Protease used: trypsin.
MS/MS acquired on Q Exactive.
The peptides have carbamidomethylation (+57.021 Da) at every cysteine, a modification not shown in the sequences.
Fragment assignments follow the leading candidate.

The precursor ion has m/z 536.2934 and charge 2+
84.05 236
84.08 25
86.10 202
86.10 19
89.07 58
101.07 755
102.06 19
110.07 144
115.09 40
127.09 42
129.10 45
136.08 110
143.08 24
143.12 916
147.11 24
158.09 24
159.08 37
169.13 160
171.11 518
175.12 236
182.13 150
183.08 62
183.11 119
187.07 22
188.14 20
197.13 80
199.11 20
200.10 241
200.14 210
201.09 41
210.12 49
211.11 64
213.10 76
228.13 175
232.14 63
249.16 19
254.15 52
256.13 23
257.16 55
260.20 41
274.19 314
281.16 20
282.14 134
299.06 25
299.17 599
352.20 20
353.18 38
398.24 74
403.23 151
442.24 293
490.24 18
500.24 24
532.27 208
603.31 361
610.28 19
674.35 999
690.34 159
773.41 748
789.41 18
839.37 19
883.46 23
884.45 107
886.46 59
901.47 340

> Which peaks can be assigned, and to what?
175.12 -> y1, 274.19 -> y2, 403.23 -> y3, 532.27 -> y4, 603.31 -> y5, 674.35 -> y6, 773.41 -> y7, 901.47 -> y8, 171.11 -> b2, 299.17 -> b3, 398.24 -> b4, 158.09 -> y1-17, 257.16 -> y2-17, 883.46 -> y8-18, 884.45 -> y8-17, 442.24 -> y8-18(2+), 281.16 -> b3-18, 282.14 -> b3-17, 143.12 -> a2, 115.09 -> AA-28 internal, 143.08 -> AA internal, 183.08 -> AE-18 internal, 200.14 -> VQ-28 internal, 201.09 -> AE internal, 228.13 -> VQ internal, 84.05 -> imm E-18, 101.07 -> imm Q, 102.06 -> imm E

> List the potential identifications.
AVQVAAEEVR (firm, 99%)

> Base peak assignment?
m/z 674.35 is identified as y6, representing the last 6 residues (AAEEVR), charge 1+.

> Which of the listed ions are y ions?
y1, y2, y3, y4, y5, y6, y7 and y8.

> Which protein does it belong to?
L-aspartate oxidase (nadB, Q1D3H8), residues 393 to 402.